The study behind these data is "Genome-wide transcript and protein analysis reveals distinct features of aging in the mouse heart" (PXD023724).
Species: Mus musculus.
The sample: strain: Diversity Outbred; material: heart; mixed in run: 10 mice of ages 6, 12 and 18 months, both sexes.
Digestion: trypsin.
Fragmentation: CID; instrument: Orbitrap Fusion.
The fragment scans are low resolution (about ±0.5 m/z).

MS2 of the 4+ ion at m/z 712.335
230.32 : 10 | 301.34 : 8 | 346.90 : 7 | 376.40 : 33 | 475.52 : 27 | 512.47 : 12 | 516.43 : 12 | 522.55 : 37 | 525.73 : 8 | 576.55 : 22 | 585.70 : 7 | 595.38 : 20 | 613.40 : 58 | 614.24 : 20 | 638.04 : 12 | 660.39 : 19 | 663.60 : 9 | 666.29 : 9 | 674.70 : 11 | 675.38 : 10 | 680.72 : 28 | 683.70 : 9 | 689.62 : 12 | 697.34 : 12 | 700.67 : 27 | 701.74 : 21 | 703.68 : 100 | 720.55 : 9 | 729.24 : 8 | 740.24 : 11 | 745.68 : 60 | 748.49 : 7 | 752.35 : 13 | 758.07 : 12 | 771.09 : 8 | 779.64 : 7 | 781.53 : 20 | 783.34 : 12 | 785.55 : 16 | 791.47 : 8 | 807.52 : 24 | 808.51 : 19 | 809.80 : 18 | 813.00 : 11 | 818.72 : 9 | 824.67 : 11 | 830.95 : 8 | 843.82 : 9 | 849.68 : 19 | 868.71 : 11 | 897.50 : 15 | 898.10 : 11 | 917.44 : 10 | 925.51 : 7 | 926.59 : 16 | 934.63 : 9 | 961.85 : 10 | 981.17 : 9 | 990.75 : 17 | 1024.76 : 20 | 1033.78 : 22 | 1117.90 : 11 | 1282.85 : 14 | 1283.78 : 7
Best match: unknown
Measured neutral mass: 2845.311 Da